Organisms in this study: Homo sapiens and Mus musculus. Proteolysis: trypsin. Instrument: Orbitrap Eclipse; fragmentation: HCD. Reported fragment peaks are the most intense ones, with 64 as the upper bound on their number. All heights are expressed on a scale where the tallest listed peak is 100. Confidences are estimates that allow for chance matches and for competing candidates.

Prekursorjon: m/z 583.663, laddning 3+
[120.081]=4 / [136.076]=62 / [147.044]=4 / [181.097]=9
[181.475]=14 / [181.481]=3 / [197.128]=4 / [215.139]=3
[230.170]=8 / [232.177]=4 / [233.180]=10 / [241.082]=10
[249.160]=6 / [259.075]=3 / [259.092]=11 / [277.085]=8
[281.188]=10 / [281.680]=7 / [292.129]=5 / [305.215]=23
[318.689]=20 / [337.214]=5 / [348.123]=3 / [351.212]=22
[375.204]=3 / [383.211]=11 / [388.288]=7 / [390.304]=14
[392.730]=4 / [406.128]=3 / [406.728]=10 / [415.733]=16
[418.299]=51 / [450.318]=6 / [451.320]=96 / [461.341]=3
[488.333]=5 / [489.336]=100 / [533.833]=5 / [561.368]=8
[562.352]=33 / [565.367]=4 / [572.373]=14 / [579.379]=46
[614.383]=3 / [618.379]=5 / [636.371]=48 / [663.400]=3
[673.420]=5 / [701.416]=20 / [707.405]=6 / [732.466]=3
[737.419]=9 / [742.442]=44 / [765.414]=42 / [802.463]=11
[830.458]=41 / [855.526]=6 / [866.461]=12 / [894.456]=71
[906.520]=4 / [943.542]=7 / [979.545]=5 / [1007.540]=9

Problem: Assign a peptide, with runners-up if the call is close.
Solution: [TMTpro]-LAM[Oxidation]EEIYQK[TMTpro] (confident, 99%)

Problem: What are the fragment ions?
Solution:
451.320  y1
579.379  y2
742.442  y3
855.526  y4
418.299  b1
489.336  b2
636.371  b3
765.414  b4
894.456  b5
1007.540  b6
561.368  y2-H2O
562.352  y2-NH3
281.680  y2-NH3^2
572.373  b3-CH4SO
701.416  b4-CH4SO
830.458  b5-CH4SO
943.542  b6-CH4SO
390.304  a1
461.341  a2
737.419  a4
866.461  a5
979.545  a6
241.082  int. EE-H2O
259.075  int. M[Oxidation]E-H2O
259.092  int. EE
277.085  int. M[Oxidation]E
292.129  int. YQ
348.123  int. AM[Oxidation]E
406.128  int. M[Oxidation]EE
136.076  immonium Y
305.215  tag ion

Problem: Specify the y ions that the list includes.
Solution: y1, y2, y3 and y4.